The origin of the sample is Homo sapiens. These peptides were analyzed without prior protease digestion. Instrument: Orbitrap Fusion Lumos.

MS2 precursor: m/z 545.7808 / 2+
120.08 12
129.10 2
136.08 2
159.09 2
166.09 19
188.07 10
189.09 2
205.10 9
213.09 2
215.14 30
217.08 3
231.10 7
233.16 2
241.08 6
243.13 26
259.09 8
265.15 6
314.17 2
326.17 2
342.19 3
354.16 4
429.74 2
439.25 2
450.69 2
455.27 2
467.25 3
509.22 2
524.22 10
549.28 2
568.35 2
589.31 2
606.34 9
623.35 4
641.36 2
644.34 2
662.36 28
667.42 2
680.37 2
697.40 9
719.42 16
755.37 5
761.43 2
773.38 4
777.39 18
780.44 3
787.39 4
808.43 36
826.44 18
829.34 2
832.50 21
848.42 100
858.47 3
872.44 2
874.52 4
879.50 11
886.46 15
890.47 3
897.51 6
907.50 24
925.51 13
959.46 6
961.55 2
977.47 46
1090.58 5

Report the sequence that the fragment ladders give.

The precursor at m/z 545.7808 with charge 2+ has a neutral mass of 1089.547 Da.

In the y series, reading runs from the C-terminus and begins at water plus a proton (19.018):
y1 205.10: +186.08 = W
y? 662.36: +457.26 = an unread stretch
y? 777.39: +115.03 = D
y? 848.42: +71.03 = A
y? 977.47: +129.05 = E
Between the last y ion and the whole peptide (MH+): 113.08 = L/I

b ions: N-terminus first, starting mass one proton (1.007):
b2 243.13: +242.12 = a mass that would fit E + L/I, or K + N
b3 314.17: +71.04 = A
b? 773.38: +459.21 = an unread stretch
b? 886.46: +113.08 = L/I
What is left from the last b ion to MH+ less water: 186.08 = W

Between the cleavages of b 773.38 and y 662.36, by the precursor mass: 344.18 = an unread stretch

The steps fix LEAD(344.18 Da)LW, where a mass stands for residues that they leave open. Mass does not tell L from I, so L stands for either.

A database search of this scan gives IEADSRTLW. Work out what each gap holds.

Gap 344.18 -> SRT (344.181)
Peptide mass: 1089.545 Da (calculated).

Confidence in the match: secure, 99%
Assigned peaks: 159.09: immonium W, 205.10: y1, 215.14: a2, 243.13: b2, 314.17: b3, 662.36: y5, 755.37: b7-18, 773.38: b7, 777.39: y6, 848.42: y7, 858.47: a8, 886.46: b8, 959.46: y8-18, 977.47: y8
Likely also present: EEIIRGQVF (2+, m/z 545.80): 166.09: y1, 259.09: b2, 265.15: y2, 606.34: y5, 641.36: b5, 719.42: y6, 826.44: b7, 832.50: y7, 925.51: b8, 961.55: y8